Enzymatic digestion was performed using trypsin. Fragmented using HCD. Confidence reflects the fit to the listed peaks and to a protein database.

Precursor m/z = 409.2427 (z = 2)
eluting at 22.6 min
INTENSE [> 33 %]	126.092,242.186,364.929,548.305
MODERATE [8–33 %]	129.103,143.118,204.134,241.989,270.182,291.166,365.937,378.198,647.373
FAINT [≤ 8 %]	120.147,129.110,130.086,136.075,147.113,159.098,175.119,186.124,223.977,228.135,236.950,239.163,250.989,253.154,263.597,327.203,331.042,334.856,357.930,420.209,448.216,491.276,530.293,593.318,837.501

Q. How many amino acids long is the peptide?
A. 8 residues long.

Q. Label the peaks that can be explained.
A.
* 147.113 = y1 +K
* 204.134 = y2 +G
* 291.166 = y3 +S
* 378.198 = y4 +S
* 548.305 = y6 +GI
* 647.373 = y7 +V
* 270.182 = b2 +[+42.0106]-KV
* 327.203 = b3 +G
* 129.103 = y1-H2O
* 130.086 = y1-NH3
* 186.124 = y2-H2O
* 530.293 = y6-H2O
* 253.154 = b2-NH3
* 143.118 = a1
* 242.186 = a2

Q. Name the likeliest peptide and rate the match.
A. [+42.0106]-KVGISSGK
Estimated confidence: 99%

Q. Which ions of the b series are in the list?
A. b2 and b3.